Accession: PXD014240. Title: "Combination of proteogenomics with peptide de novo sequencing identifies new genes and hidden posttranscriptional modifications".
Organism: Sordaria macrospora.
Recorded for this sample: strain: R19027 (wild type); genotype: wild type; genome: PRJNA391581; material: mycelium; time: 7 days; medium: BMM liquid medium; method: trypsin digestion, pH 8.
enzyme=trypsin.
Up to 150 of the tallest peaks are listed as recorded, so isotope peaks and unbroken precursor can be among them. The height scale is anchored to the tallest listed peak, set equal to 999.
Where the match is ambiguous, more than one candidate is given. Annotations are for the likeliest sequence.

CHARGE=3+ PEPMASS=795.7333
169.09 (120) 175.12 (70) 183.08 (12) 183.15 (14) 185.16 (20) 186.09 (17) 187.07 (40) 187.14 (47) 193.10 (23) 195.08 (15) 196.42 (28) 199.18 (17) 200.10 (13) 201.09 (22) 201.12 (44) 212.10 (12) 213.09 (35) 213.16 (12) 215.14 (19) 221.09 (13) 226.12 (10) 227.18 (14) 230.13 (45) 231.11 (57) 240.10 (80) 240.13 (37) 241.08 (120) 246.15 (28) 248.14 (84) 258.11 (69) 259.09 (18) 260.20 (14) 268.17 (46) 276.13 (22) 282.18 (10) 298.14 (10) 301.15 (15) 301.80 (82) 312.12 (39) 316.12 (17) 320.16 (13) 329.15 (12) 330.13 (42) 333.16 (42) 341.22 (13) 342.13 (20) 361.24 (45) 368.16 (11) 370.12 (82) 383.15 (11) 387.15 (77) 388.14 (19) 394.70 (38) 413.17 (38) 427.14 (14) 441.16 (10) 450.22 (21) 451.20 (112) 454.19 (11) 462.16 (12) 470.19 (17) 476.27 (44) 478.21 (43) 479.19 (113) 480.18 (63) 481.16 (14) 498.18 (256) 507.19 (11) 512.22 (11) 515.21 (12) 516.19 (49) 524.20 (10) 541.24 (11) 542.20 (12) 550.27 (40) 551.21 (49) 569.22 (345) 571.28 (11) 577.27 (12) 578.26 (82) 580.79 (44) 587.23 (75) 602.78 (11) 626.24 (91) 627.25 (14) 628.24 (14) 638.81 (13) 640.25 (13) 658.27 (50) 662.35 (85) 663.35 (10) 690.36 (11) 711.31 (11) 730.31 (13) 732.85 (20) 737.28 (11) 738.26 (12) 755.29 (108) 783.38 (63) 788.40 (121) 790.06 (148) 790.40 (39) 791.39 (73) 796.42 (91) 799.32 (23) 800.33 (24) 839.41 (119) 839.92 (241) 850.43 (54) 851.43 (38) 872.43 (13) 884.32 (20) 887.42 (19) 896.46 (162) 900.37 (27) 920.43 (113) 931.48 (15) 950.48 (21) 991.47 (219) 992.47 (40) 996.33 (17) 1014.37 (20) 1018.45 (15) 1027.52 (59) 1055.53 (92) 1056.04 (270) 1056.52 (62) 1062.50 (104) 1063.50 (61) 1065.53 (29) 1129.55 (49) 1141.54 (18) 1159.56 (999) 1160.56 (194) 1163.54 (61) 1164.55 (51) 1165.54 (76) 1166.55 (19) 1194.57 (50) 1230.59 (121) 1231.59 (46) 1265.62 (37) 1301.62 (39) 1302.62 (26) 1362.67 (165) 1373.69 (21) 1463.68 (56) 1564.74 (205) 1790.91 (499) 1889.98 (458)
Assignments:
175.12 y(1)
248.14 a(2)
276.13 b(2)
312.12 EEA-H2O internal
320.16 GYV internal
330.13 EEA internal
333.16 b(3)
387.15 QEE internal
394.70 y(6) 2+
478.21 b(4)-H2O
479.19 b(4)-NH3
577.27 b(5)-H2O
578.26 b(5)-NH3
690.36 b(6)-H2O
788.40 y(6)
790.06 prec-NH3 3+
790.40 prec-NH3 3+ isotope
839.41 y(15) 2+
1055.53 y(19) 2+
1463.68 y(13)
1564.74 y(14)
1790.91 y(16)
1889.98 y(17)
Suggested sequence: QFGYVILTTSAGIMDQEEARR
Match confidence: 99%
Modifications: none
Formula: C103H165N29O34S
Share of listed intensity explained: 26%
Bond coverage: 9 of 20
Protein match: 40S ribosomal protein S22 (SMACR_02193, A0A8S8ZTY7)
Protein positions: 98-118
Protein's organism: Sordaria macrospora
Observed mass: 2384.178 Da